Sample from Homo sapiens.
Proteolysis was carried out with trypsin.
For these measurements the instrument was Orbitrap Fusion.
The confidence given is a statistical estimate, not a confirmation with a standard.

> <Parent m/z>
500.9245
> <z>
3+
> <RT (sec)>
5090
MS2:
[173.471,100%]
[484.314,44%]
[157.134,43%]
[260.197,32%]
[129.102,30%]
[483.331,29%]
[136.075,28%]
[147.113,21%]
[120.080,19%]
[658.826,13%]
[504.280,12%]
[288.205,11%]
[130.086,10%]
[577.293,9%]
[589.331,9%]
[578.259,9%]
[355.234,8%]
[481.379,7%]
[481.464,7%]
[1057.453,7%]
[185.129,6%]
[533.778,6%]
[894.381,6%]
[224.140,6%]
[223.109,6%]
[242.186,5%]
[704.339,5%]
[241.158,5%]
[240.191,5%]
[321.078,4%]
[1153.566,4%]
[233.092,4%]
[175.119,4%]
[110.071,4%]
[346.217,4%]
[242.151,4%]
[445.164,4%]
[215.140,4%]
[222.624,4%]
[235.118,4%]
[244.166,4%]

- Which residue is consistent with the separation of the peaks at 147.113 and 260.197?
  The gap equals 113.084 and corresponds to leucine or isoleucine (L/I), which has a residue mass of 113.084.

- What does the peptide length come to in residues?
  13 residues in total.

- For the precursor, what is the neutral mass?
  Taking the proton mass 1.00728 off the m/z and then multiplying by 3 gives 1499.752 Da.

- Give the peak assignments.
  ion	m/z
Imm-F	120.080
y1-18	129.102
y1-17	130.086
Imm-Y	136.075
y1	147.113
a2	157.134
b2	185.129
y2-18	242.186
y2	260.197
y9(2+)	533.778
y10(2+)	577.293
y5	589.331
y11(2+)	658.826
y6	704.339
y10	1153.566

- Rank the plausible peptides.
  1) AIYSSFKDDVDLK [secure]

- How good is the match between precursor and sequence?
  m/z calculated: 500.9242. Resulting error: +0.6 ppm.

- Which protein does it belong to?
  Kin of IRRE-like protein 1 (KIRREL1, Q96J84), residues 570 to 582.

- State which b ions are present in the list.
  b2.